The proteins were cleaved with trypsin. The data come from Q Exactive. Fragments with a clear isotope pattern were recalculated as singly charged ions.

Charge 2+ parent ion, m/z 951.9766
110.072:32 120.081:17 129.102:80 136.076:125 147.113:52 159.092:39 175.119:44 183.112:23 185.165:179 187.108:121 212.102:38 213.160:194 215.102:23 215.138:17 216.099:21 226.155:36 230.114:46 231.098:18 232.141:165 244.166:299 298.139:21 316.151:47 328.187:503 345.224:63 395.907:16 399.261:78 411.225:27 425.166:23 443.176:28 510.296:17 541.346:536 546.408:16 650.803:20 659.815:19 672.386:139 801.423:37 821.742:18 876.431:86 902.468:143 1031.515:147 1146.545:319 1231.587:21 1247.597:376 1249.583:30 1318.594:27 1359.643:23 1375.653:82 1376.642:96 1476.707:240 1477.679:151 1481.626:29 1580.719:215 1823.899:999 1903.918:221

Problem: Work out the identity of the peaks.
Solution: y1 175.119, a2 185.165, VD-CO internal 187.108, TQ-H2O internal 212.102, b2 213.160, VD internal 215.102, TQ internal 230.114, ET internal 231.098, y2 232.141, DVT-H2O internal 298.139, DVT internal 316.151, b3 328.187, y3 345.224, b5-H2O 510.296, y5 541.346, y6 672.386, y7 801.423, y8 902.468, y9 1031.515, y10 1146.545, y11 1247.597, y12 1375.653, y13 1476.707

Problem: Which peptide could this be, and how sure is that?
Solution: LVDVTQTDETEMPVLGR
Chance of being right: 0.99

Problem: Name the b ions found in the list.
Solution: b2 and b3.

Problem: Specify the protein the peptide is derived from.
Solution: Protein transport protein Sec31, putative (Tb11.02.4040, Q385F2), residues 48 to 64.

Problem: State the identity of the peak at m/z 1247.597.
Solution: You are looking at y11 at m/z 1247.597, which corresponds to the last 11 residues (TDETEMPVLGR), charge 1+.

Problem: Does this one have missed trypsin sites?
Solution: No site was missed.